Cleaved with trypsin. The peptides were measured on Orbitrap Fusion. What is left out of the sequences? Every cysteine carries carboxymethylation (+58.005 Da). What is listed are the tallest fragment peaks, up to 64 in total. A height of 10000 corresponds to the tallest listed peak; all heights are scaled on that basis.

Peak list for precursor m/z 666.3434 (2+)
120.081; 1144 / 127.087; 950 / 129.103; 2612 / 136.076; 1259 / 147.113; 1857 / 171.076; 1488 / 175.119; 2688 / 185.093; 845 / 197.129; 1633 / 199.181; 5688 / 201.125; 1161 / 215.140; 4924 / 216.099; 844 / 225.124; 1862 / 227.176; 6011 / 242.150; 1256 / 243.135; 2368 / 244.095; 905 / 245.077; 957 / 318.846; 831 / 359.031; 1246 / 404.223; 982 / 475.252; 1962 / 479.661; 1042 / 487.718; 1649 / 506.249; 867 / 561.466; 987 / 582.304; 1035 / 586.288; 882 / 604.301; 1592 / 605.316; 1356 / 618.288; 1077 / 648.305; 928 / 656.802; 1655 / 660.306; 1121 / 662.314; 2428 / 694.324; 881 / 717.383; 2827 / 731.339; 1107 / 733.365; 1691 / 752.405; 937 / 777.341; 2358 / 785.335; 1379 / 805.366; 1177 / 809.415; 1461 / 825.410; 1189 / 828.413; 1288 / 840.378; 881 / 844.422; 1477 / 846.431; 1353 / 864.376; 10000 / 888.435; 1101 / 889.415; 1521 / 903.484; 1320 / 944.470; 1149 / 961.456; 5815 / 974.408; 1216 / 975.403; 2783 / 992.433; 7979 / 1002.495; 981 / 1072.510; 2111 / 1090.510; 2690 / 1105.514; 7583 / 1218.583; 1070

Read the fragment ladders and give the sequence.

Neutral mass 1330.672 Da (precursor m/z 666.3434, 2+).

Starting from water plus a proton (19.018), the y series reads from the C-terminus:
y1 175.119: +156.101 = R
y3 404.223: +229.104 = possibly Q + T (order not shown)
y5 662.314: +258.091 = a gap consistent with E + E
y6 777.341: +115.027 = D
y7 864.376: +87.035 = S
y8 992.433: +128.057 = Q
y9 1105.514: +113.081 = L/I
y10 1218.583: +113.069 = L/I
Last y -> MH+ (whole peptide): 113.10 = L/I

Partial sequence: LLLQSD{258.091}{229.104}R. L stands for leucine or isoleucine, which have the same mass.

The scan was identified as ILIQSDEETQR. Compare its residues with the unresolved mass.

- EE: calculated 258.085, observed 258.091
- TQ: calculated 229.106, observed 229.104
The peptide's calculated mass is 1330.673 Da.

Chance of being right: 99%
Peak assignments: y1 175.12, y3 404.22, y5 662.31, y6 777.34, y7 864.38, y8 992.43, y9 1105.51, y10 1218.58, b2 227.18, y8-H2O 974.41, y8-NH3 975.40, y8-H2O²⁺ 487.72, a2 199.18, int QS 216.10, int IQ 242.15, int DE 245.08